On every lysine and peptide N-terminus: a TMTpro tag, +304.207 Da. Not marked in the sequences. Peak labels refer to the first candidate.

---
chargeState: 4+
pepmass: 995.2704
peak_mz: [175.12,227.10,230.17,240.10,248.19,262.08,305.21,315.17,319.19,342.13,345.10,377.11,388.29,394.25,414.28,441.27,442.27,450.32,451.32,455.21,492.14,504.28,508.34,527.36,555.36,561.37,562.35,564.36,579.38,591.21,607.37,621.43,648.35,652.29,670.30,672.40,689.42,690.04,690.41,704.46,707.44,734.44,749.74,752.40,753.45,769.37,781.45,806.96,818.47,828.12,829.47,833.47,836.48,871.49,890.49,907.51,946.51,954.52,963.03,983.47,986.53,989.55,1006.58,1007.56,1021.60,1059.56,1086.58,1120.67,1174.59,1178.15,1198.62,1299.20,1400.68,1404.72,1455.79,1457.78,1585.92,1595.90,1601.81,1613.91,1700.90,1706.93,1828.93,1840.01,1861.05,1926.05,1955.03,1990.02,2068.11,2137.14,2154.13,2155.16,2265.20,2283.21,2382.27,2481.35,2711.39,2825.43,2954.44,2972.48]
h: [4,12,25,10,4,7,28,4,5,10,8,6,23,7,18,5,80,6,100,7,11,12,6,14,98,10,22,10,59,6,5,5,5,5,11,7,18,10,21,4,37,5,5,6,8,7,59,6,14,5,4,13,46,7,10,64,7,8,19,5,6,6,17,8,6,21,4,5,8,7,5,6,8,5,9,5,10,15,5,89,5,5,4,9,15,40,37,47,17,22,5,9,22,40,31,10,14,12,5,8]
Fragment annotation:
451.32	y1+
579.38	y2+
707.44	y3+
836.48	y4+
907.51	y5+
1006.58	y6+
442.27	b1+
555.36	b2+
781.45	b4+
504.28	b6++
1613.91	b9+
1840.01	b11+
1955.03	b12+
2068.11	b13+
690.04	b13+++
2155.16	b14+
2283.21	b15+
2382.27	b16+
2481.35	b17+
2711.39	b19+
2825.43	b20+
2972.48	b21+
561.37	y2-H2O+
562.35	y2-NH3+
689.42	y3-H2O+
690.41	y3-NH3+
818.47	y4-H2O+
890.49	y5-NH3+
1595.90	b9-H2O+
2137.14	b14-H2O+
2265.20	b15-H2O+
1404.72	b20-NH3++
2954.44	b21-H2O+
414.28	a1+
527.36	a2+
753.45	a4+
1585.92	a9+
227.10	internal-PE
262.08	internal-NM[+15.9949]
315.17	internal-SQV
342.13	internal-PED
345.10	internal-DDN
377.11	internal-DNM[+15.9949]
455.21	internal-PEDL
492.14	internal-DDNM[+15.9949]
607.37	internal-SSK
670.30	internal-PEDLSQ
833.47	internal-PESSK
305.21	tag ion
ID: HLPEPESSKPEDLSQVVDDNM[+15.9949]VAEQQK (prob. 0.99)
Modifications: oxidation on M21
Formula: C152[13C]21H280N38[15N]6O59S
Calculated mass: 3977.0510 Da
Cleavages seen: 20 of 26
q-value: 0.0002
Protein match: InaD-like protein (Patj, Q63ZW7)
Protein's organism: Mus musculus

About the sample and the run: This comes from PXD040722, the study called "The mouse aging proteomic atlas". Species sampled: Mus musculus. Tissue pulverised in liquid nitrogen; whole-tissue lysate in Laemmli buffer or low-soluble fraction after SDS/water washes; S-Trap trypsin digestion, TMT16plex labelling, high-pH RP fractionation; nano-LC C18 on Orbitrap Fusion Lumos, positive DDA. The sample: strain: C57BL/6J; genotype: wild type; mixed in run: ages 6, 15, 24 and 30 months. Enzyme used for proteolysis: trypsin. MS used: Orbitrap Fusion Lumos.